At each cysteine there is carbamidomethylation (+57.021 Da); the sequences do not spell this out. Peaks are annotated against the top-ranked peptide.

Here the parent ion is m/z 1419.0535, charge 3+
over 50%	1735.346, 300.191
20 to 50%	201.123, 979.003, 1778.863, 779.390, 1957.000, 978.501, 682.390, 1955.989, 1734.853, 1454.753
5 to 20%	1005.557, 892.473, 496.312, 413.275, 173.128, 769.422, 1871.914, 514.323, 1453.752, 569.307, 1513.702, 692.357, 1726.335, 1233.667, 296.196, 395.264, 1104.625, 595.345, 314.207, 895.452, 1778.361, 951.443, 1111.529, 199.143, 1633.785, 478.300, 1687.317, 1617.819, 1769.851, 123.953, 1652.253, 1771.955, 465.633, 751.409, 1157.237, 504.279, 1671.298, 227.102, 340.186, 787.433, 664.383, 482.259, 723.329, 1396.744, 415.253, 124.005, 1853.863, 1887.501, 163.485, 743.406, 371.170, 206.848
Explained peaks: 504.279 [y5], 692.357 [y7], 779.390 [y8], 892.473 [y9], 1005.557 [y10], 1104.625 [y11], 1233.667 [y12], 1453.752 [y14], 1955.989 [y18], 978.501 [y18(2+)], 1734.853 [y33(2+)], 1778.361 [y34(2+)], 201.123 [b2], 300.191 [b3], 413.275 [b4], 514.323 [b5], 787.433 [b7], 1726.335 [y33-NH3(2+)], 1769.851 [y34-NH3(2+)], 395.264 [b4-H2O], 496.312 [b5-H2O], 682.390 [b6-H2O], 769.422 [b7-H2O], 173.128 [a2], 199.143 [internal VV], 227.102 [internal PE], 296.196 [internal VLT-H2O], 314.207 [internal VLT], 340.186 [internal PEL], 371.170 [internal WSP], 482.259 [internal PPSSL], 595.345 [internal PPSSLI], 723.329 [internal PELYGY], 979.003 [y18(2+) iso1], 1454.753 [y14 iso1], 1957.000 [y18 iso1]
Matches:
  TVVLTWSPPSSLINGETDESSVPELYGYEVLISSTGKDGK, strong, 90%
Precursor error: +6.6 ppm
Explained intensity: 64%
Backbone bonds with an ion: 15 of 39
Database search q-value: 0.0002
Precursor neutral mass: 4254.139 Da
Order not fixed by the main ion series: T1-V2, P8-V22, P23-Y26, G27-Y28, S34-T35, G36-K40

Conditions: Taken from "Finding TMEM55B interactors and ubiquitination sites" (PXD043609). Taxonomy: Homo sapiens. Sample conditions: strain: U2OS; material: cells; genotype: overexpression of TMEM55B-GFP; extract: GFP immunoprecipitation, gel bands. Digestion was done with trypsin. Instrument: Orbitrap Fusion Lumos, HCD.